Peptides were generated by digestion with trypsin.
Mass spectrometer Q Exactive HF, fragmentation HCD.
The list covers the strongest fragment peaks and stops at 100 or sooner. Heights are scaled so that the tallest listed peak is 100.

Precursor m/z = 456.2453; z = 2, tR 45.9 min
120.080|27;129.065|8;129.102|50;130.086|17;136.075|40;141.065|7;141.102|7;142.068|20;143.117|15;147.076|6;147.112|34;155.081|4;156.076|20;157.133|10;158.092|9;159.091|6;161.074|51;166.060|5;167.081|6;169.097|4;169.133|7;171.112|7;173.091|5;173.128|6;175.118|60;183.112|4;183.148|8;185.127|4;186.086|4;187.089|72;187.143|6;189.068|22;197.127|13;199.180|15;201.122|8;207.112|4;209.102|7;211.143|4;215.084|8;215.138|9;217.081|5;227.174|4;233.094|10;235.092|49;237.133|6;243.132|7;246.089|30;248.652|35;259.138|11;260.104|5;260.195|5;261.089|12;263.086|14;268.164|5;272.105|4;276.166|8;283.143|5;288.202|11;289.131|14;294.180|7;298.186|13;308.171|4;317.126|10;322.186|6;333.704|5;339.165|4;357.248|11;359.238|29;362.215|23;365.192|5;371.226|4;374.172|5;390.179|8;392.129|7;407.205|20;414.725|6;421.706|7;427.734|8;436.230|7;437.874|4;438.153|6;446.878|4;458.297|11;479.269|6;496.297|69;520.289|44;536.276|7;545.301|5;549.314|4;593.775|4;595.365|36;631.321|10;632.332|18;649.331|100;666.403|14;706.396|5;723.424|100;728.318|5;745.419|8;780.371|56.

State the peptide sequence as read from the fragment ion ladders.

In neutral form, the 2+ precursor at m/z 456.2453 has a mass of 910.476 Da.

y ions, from the C-terminus, starting at water plus a proton (19.018):
y1 175.118: +156.100 = R
y2 288.202: +113.084 = L/I
y3 359.238: +71.036 = A
y4 496.297: +137.059 = H
y5 595.365: +99.068 = V
y6 666.403: +71.038 = A
y7 723.424: +57.021 = G
Whole peptide (MH+) minus the last y ion: 188.06 = a gap consistent with G + M

b-ion ladder, read starting at the N-terminus, from a single proton (1.007):
b2 189.068: +188.061 = a gap consistent with G + M, or S + T
b3 246.089: +57.021 = G
b4 317.126: +71.037 = A

Partial sequence: <gap 188.061>GAVHALR. Read L as L or I.

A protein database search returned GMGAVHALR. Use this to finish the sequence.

The gap of 188.061 is GM, calculated 188.062.
Calculated mass 910.481 Da; observed 910.476 Da.

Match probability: 0.99
Peak annotations:
* 158.092 = y1-NH3
* 161.074 = a2
* 175.118 = y1
* 189.068 = b2
* 246.089 = b3
* 248.652 = y4^2+
* 260.104 = internal-MGA
* 288.202 = y2
* 289.131 = a4
* 298.186 = y5^2+
* 308.171 = internal-AVH
* 317.126 = b4
* 322.186 = internal-HAL
* 333.704 = y6^2+
* 359.238 = y3
* 362.215 = y7^2+
* 365.192 = internal-GAVH
* 427.734 = y8^2+
* 479.269 = y4-NH3
* 496.297 = y4
* 595.365 = y5
* 666.403 = y6
* 706.396 = y7-NH3
* 723.424 = y7